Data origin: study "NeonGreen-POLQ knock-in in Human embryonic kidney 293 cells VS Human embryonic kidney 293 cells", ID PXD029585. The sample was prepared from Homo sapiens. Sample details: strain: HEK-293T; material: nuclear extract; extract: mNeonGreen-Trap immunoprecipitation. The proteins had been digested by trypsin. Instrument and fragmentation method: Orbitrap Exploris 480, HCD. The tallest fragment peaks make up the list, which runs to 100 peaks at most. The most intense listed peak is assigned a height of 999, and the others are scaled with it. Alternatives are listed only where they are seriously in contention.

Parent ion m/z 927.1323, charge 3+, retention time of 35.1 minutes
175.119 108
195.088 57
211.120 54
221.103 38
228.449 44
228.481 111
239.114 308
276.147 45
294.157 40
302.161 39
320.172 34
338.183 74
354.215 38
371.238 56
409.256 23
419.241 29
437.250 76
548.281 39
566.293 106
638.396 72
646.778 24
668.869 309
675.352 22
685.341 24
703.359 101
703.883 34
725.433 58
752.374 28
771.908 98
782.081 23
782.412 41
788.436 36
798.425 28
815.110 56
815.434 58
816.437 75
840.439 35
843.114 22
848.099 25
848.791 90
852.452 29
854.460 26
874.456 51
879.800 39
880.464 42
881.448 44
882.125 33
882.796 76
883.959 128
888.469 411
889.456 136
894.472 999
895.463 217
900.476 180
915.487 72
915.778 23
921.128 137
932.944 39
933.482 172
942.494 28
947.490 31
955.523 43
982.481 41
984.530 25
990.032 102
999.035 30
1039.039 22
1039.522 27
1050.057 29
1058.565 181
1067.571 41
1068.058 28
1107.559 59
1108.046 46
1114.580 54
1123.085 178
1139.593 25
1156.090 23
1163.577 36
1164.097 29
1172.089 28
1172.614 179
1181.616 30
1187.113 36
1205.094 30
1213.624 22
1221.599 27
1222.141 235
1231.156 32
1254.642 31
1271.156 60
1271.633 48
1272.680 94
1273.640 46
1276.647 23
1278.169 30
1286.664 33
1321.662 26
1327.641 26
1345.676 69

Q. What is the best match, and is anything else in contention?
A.
1. HTVVEHLVSHHS(+79.97)PQRTESPGIPVR	confident, 98%

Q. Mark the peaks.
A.
175.119 y1
371.238 y3
638.396 y6
725.433 y7
854.460 y8
955.523 y9
668.869 y12++
752.374 y13++
932.944 y16++
982.481 y17++
1039.039 y18++
1107.559 y19++
1172.089 y20++
1221.599 y21++
1271.156 y22++
1321.662 y23++
881.448 y23+++
239.114 b2
338.183 b3
437.250 b4
566.293 b5
703.359 b6
816.437 b7
915.487 b8
1139.593 b10
1276.647 b11
1205.094 b21++
354.215 y3-NH3
771.908 y14-H3PO4++
840.439 y15-H3PO4++
883.959 y16-H3PO4++
933.482 y17-H3PO4++
990.032 y18-H3PO4++
1058.565 y19-H3PO4++
1123.085 y20-H3PO4++
1163.577 y20-NH3++
1172.614 y21-H3PO4++
1222.141 y22-H3PO4++
1272.680 y23-H3PO4++
221.103 b2-H2O
320.172 b3-H2O
419.241 b4-H2O
548.281 b5-H2O
685.341 b6-H2O
798.425 b7-H2O
984.530 b9-H2O
1345.676 b12-H3PO4
1156.090 b21-H3PO4++
211.120 a2
409.256 a4
788.436 a7
894.472 parent-H3PO4+++
921.128 parent-H2O+++